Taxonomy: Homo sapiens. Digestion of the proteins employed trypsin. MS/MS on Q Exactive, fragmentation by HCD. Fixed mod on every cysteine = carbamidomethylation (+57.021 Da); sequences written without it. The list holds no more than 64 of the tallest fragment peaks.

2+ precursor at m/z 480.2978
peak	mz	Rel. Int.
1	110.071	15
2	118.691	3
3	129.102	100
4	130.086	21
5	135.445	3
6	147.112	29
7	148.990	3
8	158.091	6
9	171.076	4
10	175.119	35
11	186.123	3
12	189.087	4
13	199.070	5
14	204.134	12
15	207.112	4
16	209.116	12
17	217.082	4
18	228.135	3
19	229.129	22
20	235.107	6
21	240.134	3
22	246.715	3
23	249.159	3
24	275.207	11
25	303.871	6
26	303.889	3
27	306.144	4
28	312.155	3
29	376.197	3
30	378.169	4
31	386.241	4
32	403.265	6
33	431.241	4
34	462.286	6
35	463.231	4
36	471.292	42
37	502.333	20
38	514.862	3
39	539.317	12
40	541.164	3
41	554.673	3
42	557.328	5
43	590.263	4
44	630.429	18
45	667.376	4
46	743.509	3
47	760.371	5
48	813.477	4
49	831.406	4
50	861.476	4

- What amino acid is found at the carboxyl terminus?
  K, that is, lysine.

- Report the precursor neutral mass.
  In daltons, 958.581, from (m/z − 1.00728) × 2.

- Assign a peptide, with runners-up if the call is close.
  {"ESLKVQKK": "99%"}

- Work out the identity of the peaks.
  129.102,y1-18
130.086,y1-17
147.112,y1
189.087,a2
199.070,b2-18
217.082,b2
275.207,y2
312.155,b3-18
386.241,y3-17
403.265,y3
471.292,p-18^2+
502.333,y4
539.317,b5-18
557.328,b5
630.429,y5
667.376,b6-18
743.509,y6
813.477,b7

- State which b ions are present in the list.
  b2, b5 and b7.

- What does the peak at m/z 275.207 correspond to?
  m/z 275.207 is due to y2, that is, the last 2 residues (KK), charge 1+.